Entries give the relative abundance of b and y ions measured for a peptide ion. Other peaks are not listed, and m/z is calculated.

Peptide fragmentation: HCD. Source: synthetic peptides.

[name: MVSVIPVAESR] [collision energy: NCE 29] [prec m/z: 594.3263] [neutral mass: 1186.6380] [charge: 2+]
MZ, Height, Annotation
175.12, 222, y1
231.12, 228, b2
318.15, 145, b3
329.68, 39, y6²⁺
386.22, 63, y7²⁺
417.22, 125, b4
530.30, 79, b5
561.30, 87, y5
658.35, 1000, y6
771.44, 308, y7
957.54, 466, y9

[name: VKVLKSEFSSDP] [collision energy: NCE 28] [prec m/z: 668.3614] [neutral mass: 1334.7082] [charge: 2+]
MZ, Height, Annotation
116.07, 483, y1
228.17, 220, b2
231.10, 189, y2
318.13, 21, y3
327.24, 90, b3
405.16, 23, y4
440.32, 62, b4
466.28, 8, b8²⁺
509.80, 23, b9²⁺
552.23, 11, y5
553.32, 22, b10²⁺
568.42, 64, b5
610.83, 1000, b11²⁺
618.83, 70, y11²⁺
655.45, 16, b6
784.49, 55, b7
896.40, 68, y8
931.56, 77, b8
1009.48, 90, y9
1018.59, 63, b9
1105.63, 101, b10
1108.55, 218, y10
1220.65, 384, b11

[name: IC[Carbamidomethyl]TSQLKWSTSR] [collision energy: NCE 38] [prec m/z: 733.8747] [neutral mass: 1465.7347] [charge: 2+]
MZ, Height, Annotation
175.12, 522, y1
274.12, 490, b2
363.20, 148, y3
375.17, 148, b3
450.23, 600, y4
597.32, 91, y10²⁺
636.31, 1000, y5
677.33, 255, y11²⁺
764.40, 763, y6
877.49, 588, y7
1005.55, 228, y8
1092.58, 539, y9
1193.63, 768, y10
1353.66, 158, y11

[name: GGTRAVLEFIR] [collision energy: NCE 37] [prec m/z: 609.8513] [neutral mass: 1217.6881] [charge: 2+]
MZ, Height, Annotation
115.05, 20, b2
175.12, 1000, y1
216.10, 73, b3
288.20, 88, y2
328.20, 26, b7²⁺
372.20, 187, b4
392.72, 65, b8²⁺
435.27, 436, y3
443.24, 49, b5
466.25, 25, b9²⁺
502.31, 39, y8²⁺
542.30, 147, b6
552.83, 43, y9²⁺
564.31, 223, y4
655.39, 216, b7
677.40, 523, y5
776.47, 411, y6
784.43, 948, b8
847.50, 726, y7
931.50, 593, b9
1044.58, 130, b10

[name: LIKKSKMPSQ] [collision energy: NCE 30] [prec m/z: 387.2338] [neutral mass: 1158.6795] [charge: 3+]
MZ, Height, Annotation
147.08, 1000, y1
227.18, 317, b2
234.11, 234, y2
242.19, 218, b4²⁺
331.16, 343, y3
349.75, 58, b6²⁺
355.27, 21, b3
415.27, 310, b7²⁺
462.20, 100, y4
463.80, 176, b8²⁺
467.26, 446, y8²⁺
483.37, 36, b4
507.31, 415, b9²⁺
523.80, 271, y9²⁺
570.40, 43, b5
590.30, 35, y5
677.33, 219, y6
805.42, 323, y7
829.53, 187, b7
933.52, 23, y8

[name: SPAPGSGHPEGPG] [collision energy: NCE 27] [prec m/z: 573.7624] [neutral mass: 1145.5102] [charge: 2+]
MZ, Height, Annotation
173.09, 84, y2
185.09, 427, b2
230.11, 97, y3
256.13, 593, b3
346.16, 2, b8²⁺
353.18, 25, b4
359.16, 6, y4
394.69, 3, b9²⁺
397.68, 4, y9²⁺
410.20, 12, b5
446.20, 852, y10²⁺
456.21, 240, y5
459.21, 42, b10²⁺
481.72, 305, y11²⁺
487.72, 33, b11²⁺
497.24, 8, b6
530.25, 128, y12²⁺
536.25, 25, b12²⁺
554.26, 3, b7
593.27, 10, y6
650.29, 28, y7
691.32, 83, b8
737.32, 34, y8
788.37, 6, b9
794.34, 130, y9
891.40, 1000, y10
917.41, 46, b10
962.43, 195, y11
974.43, 38, b11

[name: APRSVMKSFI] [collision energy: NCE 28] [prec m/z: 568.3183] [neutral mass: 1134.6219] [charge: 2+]
MZ, Height, Annotation
132.10, 177, y1
279.17, 301, y2
366.20, 88, y3
385.72, 129, b7²⁺
429.24, 503, b8²⁺
502.77, 1000, b9²⁺
511.30, 142, b5
642.34, 435, b6
770.43, 814, b7
857.47, 282, b8

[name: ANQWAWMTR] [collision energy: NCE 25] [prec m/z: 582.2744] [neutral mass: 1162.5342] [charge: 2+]
MZ, Height, Annotation
175.12, 147, y1
186.09, 257, b2
276.17, 158, y2
314.15, 400, b3
407.21, 328, y3
489.73, 204, y7²⁺
500.23, 58, b4
571.26, 76, b5
593.29, 592, y4
664.32, 1000, y5
850.40, 904, y6
978.46, 344, y7

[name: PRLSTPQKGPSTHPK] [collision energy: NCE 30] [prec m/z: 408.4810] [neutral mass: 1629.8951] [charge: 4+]
MZ, Height, Annotation
147.11, 341, y1
184.13, 104, b3²⁺
227.64, 118, b4²⁺
244.17, 697, y2
254.16, 383, b2
278.17, 161, b5²⁺
359.53, 577, y10³⁺
367.25, 140, b3
454.28, 547, b4
482.27, 213, y4
483.28, 101, b9²⁺
490.27, 107, y9²⁺
538.80, 1000, y10²⁺
555.32, 293, b5
569.30, 137, y5
666.36, 209, y6
723.38, 408, y7
851.47, 365, y8

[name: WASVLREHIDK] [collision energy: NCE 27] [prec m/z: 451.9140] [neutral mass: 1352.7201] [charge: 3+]
MZ, Height, Annotation
147.11, 117, y1
258.12, 50, b2
262.14, 158, y2
345.16, 8, b3
375.22, 48, y3
399.22, 5, y6²⁺
455.76, 32, y7²⁺
490.26, 9, b8²⁺
505.29, 74, y8²⁺
512.28, 28, y4
548.81, 566, y9²⁺
584.33, 1000, y10²⁺
604.31, 44, b10²⁺
641.33, 8, y5
797.43, 16, y6
910.51, 15, y7

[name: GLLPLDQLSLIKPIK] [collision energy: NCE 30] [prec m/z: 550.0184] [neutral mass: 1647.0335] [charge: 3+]
MZ, Height, Annotation
147.11, 75, y1
171.11, 129, b2
284.20, 98, b3
357.25, 128, y3
485.34, 66, y4
577.86, 71, y10²⁺
634.40, 85, y11²⁺
682.93, 1000, y12²⁺
739.47, 137, y13²⁺
798.54, 85, y7